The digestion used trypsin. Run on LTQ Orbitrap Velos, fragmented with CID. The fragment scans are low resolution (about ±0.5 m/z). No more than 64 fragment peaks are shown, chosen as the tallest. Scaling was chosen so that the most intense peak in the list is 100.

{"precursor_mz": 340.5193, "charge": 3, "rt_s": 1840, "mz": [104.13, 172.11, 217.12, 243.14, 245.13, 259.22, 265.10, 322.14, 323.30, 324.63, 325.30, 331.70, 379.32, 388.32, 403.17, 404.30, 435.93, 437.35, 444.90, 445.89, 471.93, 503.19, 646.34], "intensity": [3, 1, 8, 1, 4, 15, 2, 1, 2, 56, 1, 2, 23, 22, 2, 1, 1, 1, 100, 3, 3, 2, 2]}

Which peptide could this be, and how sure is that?
MLEELKEK 99%

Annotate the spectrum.
217.12 → a2
245.13 → b2
379.32 → y6-H2O++
388.32 → y6++
444.90 → y7++
503.19 → b4
646.34 → y5

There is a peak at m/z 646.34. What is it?
The ion y5 accounts for m/z 646.34: the last 5 residues (ELKEK), charge 1+.

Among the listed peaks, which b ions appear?
b2 and b4.